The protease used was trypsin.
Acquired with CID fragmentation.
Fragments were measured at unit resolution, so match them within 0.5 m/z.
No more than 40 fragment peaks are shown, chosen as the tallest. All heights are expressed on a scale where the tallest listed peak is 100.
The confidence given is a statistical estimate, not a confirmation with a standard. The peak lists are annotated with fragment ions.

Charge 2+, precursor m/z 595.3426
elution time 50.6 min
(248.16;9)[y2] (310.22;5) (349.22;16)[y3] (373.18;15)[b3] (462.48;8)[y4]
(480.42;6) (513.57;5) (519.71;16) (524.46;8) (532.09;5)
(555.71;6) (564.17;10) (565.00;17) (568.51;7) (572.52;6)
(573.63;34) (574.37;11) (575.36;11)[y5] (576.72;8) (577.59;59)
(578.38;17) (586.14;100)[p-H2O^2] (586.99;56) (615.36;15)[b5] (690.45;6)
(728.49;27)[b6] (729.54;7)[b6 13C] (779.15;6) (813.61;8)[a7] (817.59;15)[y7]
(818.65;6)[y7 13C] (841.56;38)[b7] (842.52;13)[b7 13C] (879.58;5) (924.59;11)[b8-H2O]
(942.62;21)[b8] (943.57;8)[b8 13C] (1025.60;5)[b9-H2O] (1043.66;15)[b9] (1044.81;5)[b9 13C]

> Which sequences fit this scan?
RTDIELITTK
Chance of being right: 0.99

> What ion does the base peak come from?
The peak at m/z 586.14 comes from p-H2O^2, that is, the whole peptide after loss of water.

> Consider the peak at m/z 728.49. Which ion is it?
The peak at m/z 728.49 belongs to b6, i.e. the first 6 residues (RTDIEL), charge 1+.

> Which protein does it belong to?
Cytidylate kinase (cmk, P38493), residues 65 to 74.

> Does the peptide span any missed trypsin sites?
Missed cleavages: 1; C-terminal to R1.